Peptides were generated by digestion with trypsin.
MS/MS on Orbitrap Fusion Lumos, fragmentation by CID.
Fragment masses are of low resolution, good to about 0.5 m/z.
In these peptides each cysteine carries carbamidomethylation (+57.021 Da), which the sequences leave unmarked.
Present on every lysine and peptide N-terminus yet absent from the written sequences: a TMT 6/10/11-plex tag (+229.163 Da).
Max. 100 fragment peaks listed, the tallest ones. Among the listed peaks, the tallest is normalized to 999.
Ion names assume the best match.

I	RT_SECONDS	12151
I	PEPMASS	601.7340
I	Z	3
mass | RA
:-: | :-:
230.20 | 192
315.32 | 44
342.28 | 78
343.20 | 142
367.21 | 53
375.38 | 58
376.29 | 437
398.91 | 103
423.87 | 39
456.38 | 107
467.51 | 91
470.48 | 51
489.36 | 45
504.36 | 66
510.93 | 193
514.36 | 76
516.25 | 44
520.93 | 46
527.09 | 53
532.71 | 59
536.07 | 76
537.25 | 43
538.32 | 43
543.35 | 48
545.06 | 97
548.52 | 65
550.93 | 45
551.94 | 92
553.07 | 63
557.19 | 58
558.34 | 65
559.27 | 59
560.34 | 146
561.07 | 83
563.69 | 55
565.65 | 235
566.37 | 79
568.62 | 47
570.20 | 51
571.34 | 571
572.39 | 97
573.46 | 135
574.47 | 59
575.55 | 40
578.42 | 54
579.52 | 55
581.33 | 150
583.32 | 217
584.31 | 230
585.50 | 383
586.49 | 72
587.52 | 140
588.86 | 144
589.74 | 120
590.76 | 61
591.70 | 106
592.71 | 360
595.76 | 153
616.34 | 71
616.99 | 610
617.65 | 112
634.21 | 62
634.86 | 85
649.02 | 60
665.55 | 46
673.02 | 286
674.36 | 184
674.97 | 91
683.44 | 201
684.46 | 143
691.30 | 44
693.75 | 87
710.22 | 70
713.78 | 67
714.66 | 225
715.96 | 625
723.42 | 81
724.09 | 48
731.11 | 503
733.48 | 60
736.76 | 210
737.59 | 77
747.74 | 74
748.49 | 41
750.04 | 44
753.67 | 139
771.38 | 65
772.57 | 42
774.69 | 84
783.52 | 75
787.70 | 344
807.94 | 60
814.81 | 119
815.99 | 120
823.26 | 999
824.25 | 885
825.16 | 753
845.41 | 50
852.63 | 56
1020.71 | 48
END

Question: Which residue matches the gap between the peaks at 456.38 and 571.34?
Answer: Gap 114.96: aspartate (D), residue mass 115.03.

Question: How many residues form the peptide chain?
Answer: 10 amino acid residues.

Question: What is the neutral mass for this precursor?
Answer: 1802.180 Da = 3 × (m/z − 1.00728).

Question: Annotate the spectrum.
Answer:
mz,ion
376.29,y1 +K
733.48,y2 +K
467.51,y4++ +SL
1020.71,y5 +S
510.93,y5++
560.34,y6++ +V
616.99,y7++ +I
674.36,y8++ +D
731.11,y9++ +L
343.20,b1 +L
456.38,b2 +L
571.34,b3 +D
783.52,b5 +IV
714.66,b9++
315.32,a1
543.35,a3
595.76,parent-H2O+++
572.39,b3 isotope

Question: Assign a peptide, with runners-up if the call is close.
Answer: LLDIVSSLKK (0.99)

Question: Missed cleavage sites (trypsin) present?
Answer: 1, after K9.

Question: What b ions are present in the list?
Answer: b1, b2, b3, b5 and b9.

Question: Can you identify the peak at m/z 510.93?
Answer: The annotation at m/z 510.93 is y5++, which stands for the last 5 residues (SSLKK), charge 2+.